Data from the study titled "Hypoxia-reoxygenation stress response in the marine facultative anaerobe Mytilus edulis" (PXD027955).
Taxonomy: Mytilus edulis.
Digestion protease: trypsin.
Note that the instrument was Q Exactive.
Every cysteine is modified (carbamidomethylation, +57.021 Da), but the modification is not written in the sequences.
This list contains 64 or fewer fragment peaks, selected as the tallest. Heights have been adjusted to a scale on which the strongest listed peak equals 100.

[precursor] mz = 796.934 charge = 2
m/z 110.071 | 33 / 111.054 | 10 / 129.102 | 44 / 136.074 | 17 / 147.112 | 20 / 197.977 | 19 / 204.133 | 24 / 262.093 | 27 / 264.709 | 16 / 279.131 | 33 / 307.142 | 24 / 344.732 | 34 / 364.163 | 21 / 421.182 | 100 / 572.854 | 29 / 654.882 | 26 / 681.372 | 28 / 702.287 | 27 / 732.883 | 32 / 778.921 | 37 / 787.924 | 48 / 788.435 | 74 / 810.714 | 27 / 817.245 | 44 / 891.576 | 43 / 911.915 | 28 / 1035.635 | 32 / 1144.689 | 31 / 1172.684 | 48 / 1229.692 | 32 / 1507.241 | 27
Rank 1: RPLNIAIIGSHGCGK
Confidence in the match: 90%
Monoisotopic mass: 1591.8617 Da | Matched intensity: 56% | Residues whose order the peaks leave open: R1-I8, G9-S10
Peak annotations: 147.112 is y1 | 204.133 is y2 | 364.163 is y3 | 421.182 is y4 | 702.287 is y7 | 891.576 is b8 | 1035.635 is b10 | 1172.684 is b11 | 1229.692 is b12 | 129.102 is y1-H2O | 1144.689 is a11 | 787.924 is prec-H2O++ | 788.435 is prec-NH3++ | 110.071 is immonium H